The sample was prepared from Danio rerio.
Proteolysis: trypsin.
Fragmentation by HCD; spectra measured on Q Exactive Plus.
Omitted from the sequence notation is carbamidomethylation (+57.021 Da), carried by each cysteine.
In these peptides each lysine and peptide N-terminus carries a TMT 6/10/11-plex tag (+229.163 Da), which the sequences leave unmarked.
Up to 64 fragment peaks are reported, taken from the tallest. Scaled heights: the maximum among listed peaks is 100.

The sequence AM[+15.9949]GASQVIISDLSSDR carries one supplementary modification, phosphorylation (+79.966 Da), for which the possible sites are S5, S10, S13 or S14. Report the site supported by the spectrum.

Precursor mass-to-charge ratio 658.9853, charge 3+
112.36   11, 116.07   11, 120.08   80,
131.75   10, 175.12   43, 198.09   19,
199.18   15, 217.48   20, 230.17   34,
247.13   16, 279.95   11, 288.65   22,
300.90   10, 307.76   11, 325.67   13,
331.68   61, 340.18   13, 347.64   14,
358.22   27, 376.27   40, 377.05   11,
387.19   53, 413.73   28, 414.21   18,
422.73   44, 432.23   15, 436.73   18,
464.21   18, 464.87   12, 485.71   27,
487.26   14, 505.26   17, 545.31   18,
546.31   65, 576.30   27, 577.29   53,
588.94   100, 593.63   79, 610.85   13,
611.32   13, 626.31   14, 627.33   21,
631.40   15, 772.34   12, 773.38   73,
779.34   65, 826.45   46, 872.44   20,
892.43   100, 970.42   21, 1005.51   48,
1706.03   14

The evidence from y7 at 779.34, y8 at 892.43 and y9 at 1005.51 fits S5 and not S10. Looking at y5 at 577.29, y7 at 779.34 and y8 at 892.43, the match is with S5, not with S13. Fits S5, not S14: y5 at 577.29, y7 at 779.34 and y8 at 892.43. The modification resides on S5; written in full, AM[+15.9949]GAS[+79.9663]QVIISDLSSDR.

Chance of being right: 99%
Marked peaks:
ion	m/z
y1	175.12
whole tag	230.17
y4	464.21
b3	505.26
b4	576.30
y5	577.29
b6-98	773.38
y7	779.34
b7-98	872.44
y8	892.43
b7	970.42
y9	1005.51